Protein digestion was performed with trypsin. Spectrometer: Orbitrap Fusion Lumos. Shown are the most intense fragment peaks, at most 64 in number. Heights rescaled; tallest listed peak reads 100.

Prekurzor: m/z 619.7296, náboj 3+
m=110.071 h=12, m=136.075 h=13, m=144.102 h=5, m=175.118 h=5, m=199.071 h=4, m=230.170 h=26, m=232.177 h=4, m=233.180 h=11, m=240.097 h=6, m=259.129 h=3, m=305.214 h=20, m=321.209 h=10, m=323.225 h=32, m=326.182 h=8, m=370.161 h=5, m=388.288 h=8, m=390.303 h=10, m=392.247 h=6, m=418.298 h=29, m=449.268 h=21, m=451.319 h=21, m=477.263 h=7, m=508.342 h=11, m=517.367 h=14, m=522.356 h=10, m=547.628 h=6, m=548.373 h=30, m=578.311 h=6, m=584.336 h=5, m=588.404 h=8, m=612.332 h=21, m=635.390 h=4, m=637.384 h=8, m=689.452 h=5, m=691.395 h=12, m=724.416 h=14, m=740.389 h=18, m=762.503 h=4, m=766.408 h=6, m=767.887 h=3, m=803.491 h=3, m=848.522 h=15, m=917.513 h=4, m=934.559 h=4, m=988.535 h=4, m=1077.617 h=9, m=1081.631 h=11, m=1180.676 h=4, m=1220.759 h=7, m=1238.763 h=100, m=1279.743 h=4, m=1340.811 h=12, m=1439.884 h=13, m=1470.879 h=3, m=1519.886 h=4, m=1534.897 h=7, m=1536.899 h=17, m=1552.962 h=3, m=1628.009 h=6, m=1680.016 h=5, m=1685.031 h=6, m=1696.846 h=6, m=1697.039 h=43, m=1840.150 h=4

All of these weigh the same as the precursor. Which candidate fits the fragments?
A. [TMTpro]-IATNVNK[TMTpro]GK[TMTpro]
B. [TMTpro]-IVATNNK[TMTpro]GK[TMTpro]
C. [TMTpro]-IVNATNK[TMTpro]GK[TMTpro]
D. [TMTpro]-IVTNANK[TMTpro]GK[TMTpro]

Answer: B
How many b and y ions does each candidate match? 5 for A, 10 for B, 7 for C and 7 for D.

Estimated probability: 99%
Fragment annotation:
418.30 → b1
451.32 → y1
305.21 → cleaved tag
517.37 → b2
1439.88 → y8
1340.81 → y7
508.34 → y2
390.30 → a1
588.40 → b3
689.45 → b4
635.39 → y6++
803.49 → b5